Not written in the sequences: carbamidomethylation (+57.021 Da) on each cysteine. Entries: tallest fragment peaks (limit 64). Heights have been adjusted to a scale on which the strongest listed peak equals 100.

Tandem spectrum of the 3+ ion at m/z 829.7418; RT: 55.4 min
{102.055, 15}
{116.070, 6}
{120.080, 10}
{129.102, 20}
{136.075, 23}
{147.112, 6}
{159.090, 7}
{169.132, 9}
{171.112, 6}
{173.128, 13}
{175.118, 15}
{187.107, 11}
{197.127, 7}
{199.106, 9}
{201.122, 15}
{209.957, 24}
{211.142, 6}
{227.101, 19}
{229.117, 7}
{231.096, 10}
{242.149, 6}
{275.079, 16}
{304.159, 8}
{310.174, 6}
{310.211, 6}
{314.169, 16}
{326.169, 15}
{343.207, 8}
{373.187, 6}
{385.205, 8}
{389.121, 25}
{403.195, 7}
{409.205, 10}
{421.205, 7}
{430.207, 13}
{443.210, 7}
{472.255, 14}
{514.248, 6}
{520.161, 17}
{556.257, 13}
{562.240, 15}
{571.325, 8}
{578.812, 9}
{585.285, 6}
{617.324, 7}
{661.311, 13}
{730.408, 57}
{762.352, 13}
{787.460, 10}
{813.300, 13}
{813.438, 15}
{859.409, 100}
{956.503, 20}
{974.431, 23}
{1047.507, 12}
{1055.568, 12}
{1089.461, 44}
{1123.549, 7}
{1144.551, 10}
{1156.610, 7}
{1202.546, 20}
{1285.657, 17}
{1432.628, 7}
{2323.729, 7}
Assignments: {"y1": 175.118, "y2": 304.159, "y4": 562.240, "y5": 661.311, "y6": 762.352, "y7": 859.409, "y7^2": 430.207, "y8": 974.431, "y9": 1089.461, "y10": 1202.546, "y12": 1432.628, "b3": 421.205, "b5": 617.324, "b6": 730.408, "b8": 956.503, "b9": 1055.568, "b10": 1156.610, "b10^2": 578.812, "b11": 1285.657, "b3-H2O": 403.195, "int(PV-CO)": 169.132, "int(PT-CO)": 171.112, "int(VT-CO)": 173.128, "int(PV)": 197.127, "int(PT)": 199.106, "int(VT)": 201.122, "int(LP)": 211.142, "int(PE)": 227.101, "int(EV)": 229.117, "int(TE)": 231.096, "int(PVL)": 310.211, "int(PEV)": 326.169, "int(PEVTE)": 556.257, "E immonium": 102.055, "Y immonium": 136.075}
Proposed peptide: KEYPVLPEVTEIDDPTVEEER
Probability correct: 0.99
Not ruled out: none
Elemental formula: C109H171N25O41; Theoretical neutral mass: 2486.2064 Da; Precursor error: -1.1 ppm; Matched intensity: 65%; Source protein: Radial spoke head protein 4 homolog A-like (LOC116306971, A0A6P8J0G5); Specificity: one end was not made by the enzyme

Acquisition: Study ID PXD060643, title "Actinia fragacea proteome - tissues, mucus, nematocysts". Material from Actinia fragacea was analysed. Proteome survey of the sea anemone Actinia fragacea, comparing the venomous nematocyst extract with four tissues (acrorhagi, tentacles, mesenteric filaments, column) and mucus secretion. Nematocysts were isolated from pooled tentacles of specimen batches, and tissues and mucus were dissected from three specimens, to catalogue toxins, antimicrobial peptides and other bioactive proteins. The sample: extract: SDT buffer protein extract, trypsin digest. Peptides were produced with trypsin as the protease. The mass spectrometer used for acquisition was Q Exactive HF.